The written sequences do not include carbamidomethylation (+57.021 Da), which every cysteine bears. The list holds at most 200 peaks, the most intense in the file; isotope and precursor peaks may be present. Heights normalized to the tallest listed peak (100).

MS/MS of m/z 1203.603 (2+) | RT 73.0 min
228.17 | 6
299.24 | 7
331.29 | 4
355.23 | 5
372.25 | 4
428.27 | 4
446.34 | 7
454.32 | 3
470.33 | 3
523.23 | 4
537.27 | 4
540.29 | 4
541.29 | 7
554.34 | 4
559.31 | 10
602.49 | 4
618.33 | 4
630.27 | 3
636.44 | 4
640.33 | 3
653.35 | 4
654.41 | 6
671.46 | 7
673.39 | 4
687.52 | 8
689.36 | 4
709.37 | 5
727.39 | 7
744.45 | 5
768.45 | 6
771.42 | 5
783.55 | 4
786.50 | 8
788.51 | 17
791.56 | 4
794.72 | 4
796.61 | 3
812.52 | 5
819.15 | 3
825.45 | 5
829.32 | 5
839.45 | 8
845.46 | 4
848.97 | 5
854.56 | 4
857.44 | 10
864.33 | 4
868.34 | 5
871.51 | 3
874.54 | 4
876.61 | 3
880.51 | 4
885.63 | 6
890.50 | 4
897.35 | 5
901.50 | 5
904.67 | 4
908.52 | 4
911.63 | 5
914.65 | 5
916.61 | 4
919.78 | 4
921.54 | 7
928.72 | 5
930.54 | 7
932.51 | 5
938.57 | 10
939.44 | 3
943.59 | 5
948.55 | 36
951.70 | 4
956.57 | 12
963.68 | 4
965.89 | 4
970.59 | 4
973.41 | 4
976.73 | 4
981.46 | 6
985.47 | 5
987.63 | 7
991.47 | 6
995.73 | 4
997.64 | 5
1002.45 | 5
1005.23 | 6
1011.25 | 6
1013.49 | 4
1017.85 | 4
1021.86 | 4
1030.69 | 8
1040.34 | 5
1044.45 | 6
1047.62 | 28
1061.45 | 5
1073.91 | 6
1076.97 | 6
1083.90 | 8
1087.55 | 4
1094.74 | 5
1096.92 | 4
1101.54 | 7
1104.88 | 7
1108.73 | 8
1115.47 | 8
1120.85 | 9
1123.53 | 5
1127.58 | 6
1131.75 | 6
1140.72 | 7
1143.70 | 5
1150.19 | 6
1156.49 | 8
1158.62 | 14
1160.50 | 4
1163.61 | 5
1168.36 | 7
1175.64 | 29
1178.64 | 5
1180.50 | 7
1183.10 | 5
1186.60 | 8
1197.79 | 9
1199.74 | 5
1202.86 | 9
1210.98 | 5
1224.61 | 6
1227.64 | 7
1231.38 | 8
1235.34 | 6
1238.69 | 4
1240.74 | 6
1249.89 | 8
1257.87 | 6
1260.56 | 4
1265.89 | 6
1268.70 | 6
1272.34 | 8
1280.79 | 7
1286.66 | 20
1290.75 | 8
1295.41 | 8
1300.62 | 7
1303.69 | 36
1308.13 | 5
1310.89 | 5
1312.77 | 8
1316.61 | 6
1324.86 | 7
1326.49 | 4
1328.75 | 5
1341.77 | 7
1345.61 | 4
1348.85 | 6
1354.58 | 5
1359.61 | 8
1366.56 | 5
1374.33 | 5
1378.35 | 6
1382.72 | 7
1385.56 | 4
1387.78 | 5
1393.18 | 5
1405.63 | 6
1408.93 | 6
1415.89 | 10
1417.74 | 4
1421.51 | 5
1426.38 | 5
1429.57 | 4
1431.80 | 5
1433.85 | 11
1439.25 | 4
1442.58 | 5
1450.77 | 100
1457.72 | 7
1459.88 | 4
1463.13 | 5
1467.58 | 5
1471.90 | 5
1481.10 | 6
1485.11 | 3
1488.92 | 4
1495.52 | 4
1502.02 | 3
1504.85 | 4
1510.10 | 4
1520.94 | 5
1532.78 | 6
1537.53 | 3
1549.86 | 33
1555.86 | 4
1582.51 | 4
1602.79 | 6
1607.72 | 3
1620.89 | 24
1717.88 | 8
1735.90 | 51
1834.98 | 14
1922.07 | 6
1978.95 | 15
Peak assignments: 331.29: y3 +ALK | 446.34: y4 +D | 559.31: y5 +L | 687.52: y6 +Q | 788.51: y7 +T | 948.55: y8 +C | 1047.62: y9 +V | 1175.64: y10 +Q | 1303.69: y11 +Q | 1450.77: y12 +F | 1549.86: y13 +V | 1620.89: y14 +A | 1735.90: y15 +D | 1834.98: y16 +V | 1922.07: y17 +S | 1978.95: y18 +G | 228.17: b2 +IN | 299.24: b3 +A | 671.46: b7 | 786.50: b8 +D | 857.44: b9 +A | 956.57: b10 +V | 1359.61: b13 +FQQ | 771.42: y7-17 | 930.54: y8-18 | 1158.62: y10-17 | 1286.66: y11-17 | 1532.78: y13-17 | 1717.88: y15-18 | 554.34: b6-18 | 653.35: b7-18 | 654.41: b7-17 | 768.45: b8-18 | 839.45: b9-18 | 938.57: b10-18 | 1341.77: b13-18
Match: INAEGSVDAVFQQVCTQLDALK
Assignment confidence: very high, 99%
Formula: C103H168N28O36S | Bonds covered: 18 of 21 | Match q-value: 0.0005 | From protein: Adenylate kinase isoenzyme 1 (AK1, A0A6J0TPN0) | Protein positions: 174-195 | Neutral mass: 2405.191 Da | Order taken from the database: I1-N2, A20-K22

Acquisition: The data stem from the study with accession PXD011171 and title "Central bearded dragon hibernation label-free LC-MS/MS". Sample species: Pogona vitticeps. Proteins were digested with trypsin. Acquired on Orbitrap Fusion Lumos. MS2 resolution: low (0.5 m/z tolerance).